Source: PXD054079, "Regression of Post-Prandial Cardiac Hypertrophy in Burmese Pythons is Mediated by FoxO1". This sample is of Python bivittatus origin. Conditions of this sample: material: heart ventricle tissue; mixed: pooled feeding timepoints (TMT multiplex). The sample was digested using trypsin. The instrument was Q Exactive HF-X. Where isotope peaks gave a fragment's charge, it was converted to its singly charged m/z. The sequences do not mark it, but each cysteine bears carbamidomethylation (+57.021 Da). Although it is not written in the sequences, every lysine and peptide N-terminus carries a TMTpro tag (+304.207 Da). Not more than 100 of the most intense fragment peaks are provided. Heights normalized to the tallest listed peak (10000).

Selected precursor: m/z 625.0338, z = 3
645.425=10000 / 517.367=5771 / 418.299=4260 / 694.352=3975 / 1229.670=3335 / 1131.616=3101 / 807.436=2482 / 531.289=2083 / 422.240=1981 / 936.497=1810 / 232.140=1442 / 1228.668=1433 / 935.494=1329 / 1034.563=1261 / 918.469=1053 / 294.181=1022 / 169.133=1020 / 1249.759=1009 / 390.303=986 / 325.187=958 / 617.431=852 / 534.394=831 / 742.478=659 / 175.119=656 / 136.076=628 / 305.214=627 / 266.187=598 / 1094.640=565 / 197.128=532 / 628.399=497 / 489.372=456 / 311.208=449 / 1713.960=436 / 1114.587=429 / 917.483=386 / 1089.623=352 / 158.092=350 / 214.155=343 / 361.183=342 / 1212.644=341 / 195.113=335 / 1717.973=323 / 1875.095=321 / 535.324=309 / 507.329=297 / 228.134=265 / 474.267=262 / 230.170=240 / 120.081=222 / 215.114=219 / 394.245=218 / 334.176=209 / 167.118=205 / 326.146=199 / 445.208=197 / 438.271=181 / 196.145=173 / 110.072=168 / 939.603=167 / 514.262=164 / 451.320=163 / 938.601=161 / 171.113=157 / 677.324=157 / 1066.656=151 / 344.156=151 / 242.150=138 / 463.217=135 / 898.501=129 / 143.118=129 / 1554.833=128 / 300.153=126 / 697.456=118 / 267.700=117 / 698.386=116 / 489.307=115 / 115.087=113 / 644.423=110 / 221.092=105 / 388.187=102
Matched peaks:
175.119,y1+ +R
232.140,y2+ +G
361.183,y3+ +E
474.267,y4+ +L
531.289,y5+ +G
694.352,y6+ +Y
807.436,y7+ +I
935.494,y8+ +Q
1034.563,y9+ +V
1131.616,y10+ +P
1228.668,y11+ +P
418.299,b1+ +L
517.367,b2+ +V
645.425,b3+ +Q
742.478,b4+ +P
938.601,b6+ +PV
1066.656,b7+ +Q
158.092,y1-NH3+
215.114,y2-NH3+
344.156,y3-NH3+
514.262,y5-NH3+
677.324,y6-NH3+
917.483,y8-H2O+
918.469,y8-NH3+
1114.587,y10-NH3+
628.399,b3-NH3+
390.303,a1+
489.372,a2+
617.431,a3+
143.118,internal-GL-CO
167.118,internal-PP-CO
169.133,internal-PV-CO
171.113,internal-GL
195.113,internal-PP
197.128,internal-PV
214.155,internal-QI-CO
221.092,internal-YG
228.134,internal-VQ
242.150,internal-QI
294.181,internal-PPV
300.153,internal-GLE
325.187,internal-VQP
334.176,internal-IYG
422.240,internal-VQPP
438.271,internal-PVQI
463.217,internal-YGLE
535.324,internal-PPVQI
698.386,internal-PPVQIY
136.076,immonium Y
305.214,intact tag
939.603,b6+ 13C
Interpretation: LVQPPVQIYGLEGR (99%)
Modifications: only the fixed ones | Molecular formula: C80[13C]7H142N20[15N]2O23 | Calculated mass: 1872.0794 Da | Precursor mass error: +0.1 ppm | Cleavages seen: 13 of 13 | Protein: ATP synthase peripheral stalk subunit OSCP, mitochondrial (ATP5PO, A0A9F2MVE1) | Position in protein: 26-39 | Neutral mass: 1872.080 Da